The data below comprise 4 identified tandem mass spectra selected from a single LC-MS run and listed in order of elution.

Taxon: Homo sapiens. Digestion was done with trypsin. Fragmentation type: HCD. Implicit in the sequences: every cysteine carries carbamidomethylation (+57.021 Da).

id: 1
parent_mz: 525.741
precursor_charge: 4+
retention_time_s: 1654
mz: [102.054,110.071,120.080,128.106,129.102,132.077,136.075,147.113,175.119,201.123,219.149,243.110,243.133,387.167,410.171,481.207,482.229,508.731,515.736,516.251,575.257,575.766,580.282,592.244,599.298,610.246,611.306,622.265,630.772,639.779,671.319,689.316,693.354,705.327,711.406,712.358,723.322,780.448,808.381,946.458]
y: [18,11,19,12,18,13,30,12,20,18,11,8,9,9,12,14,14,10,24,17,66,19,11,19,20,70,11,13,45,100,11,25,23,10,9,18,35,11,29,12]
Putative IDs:
- [Acetyl]-THEAEIVEGENHTYCIR - firm, 99%
Explained peaks: 102.05 -> immonium E, 110.07 -> immonium H, 136.08 -> immonium Y, 175.12 -> y1, 243.13 -> EI internal, 410.17 -> b3, 481.21 -> b4, 482.23 -> y7^2, 575.26 -> y9^2, 592.24 -> b5-H2O, 610.25 -> b5, 611.31 -> y4, 630.77 -> y10-H2O^2, 639.78 -> y10^2, 689.32 -> y11^2, 705.33 -> b6-H2O, 712.36 -> y5, 723.32 -> b6

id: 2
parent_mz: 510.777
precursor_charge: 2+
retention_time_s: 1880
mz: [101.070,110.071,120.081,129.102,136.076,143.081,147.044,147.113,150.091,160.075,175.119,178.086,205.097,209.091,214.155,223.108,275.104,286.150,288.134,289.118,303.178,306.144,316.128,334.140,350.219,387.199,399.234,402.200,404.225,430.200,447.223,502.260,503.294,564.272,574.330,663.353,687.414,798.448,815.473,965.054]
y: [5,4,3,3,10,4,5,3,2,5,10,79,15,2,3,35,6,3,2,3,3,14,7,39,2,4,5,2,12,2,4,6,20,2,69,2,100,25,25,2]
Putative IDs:
- [Acetyl]-YQLAVTQR - firm, 99%
Explained peaks: 101.07 -> immonium Q, 136.08 -> immonium Y, 175.12 -> y1, 178.09 -> a1, 286.15 -> y2-NH3, 303.18 -> y2, 306.14 -> a2, 316.13 -> b2-H2O, 334.14 -> b2, 387.20 -> y3-NH3, 399.23 -> y7-H2O^2, 404.23 -> y3, 430.20 -> b3-NH3, 447.22 -> b3, 502.26 -> precursor-NH3^2, 503.29 -> y4, 574.33 -> y5, 687.41 -> y6, 798.45 -> y7-NH3, 815.47 -> y7

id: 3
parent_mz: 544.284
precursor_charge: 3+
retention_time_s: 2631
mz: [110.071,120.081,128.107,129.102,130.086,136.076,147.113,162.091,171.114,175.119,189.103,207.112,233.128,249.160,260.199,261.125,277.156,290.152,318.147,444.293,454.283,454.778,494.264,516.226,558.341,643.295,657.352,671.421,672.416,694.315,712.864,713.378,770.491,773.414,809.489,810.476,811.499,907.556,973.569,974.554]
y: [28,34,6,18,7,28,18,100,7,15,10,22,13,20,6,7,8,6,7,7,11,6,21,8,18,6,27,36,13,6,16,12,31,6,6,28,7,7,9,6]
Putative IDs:
- [Acetyl]-FQSGDFHVINGVLR - firm, 99%
Explained peaks: 110.07 -> immonium H, 120.08 -> immonium F, 162.09 -> a1, 175.12 -> y1, 290.15 -> a2, 318.15 -> b2, 444.29 -> y4, 454.28 -> y8^2, 558.34 -> y5, 657.35 -> y12^2, 671.42 -> y6, 712.86 -> y13-NH3^2, 770.49 -> y7, 907.56 -> y8

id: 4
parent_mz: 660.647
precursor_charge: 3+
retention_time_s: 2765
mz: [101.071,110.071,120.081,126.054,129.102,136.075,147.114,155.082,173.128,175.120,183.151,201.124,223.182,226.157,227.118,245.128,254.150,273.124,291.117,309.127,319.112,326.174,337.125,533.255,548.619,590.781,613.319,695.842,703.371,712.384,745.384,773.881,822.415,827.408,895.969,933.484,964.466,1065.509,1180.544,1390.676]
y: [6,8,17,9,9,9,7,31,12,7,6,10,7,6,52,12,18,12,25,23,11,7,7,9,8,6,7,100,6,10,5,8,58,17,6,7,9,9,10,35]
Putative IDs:
- [Acetyl]-M[Oxidation]FPGVPLDTHDVFQYR - firm, 99%
Explained peaks: 101.07 -> immonium Q, 110.07 -> immonium H, 120.08 -> immonium F, 136.08 -> immonium Y, 155.08 -> PG internal, 175.12 -> y1, 245.13 -> FP internal, 254.15 -> PGV internal, 273.12 -> b2-CH4SO, 309.13 -> a2, 319.11 -> b2-H2O, 326.17 -> PLD internal, 337.13 -> b2, 533.26 -> y8^2, 590.78 -> y9^2, 613.32 -> y4, 695.84 -> y11^2, 712.38 -> y5, 745.38 -> y12^2, 773.88 -> y13^2, 822.42 -> y14^2, 827.41 -> y6, 964.47 -> y7, 1065.51 -> y8, 1180.54 -> y9, 1390.68 -> y11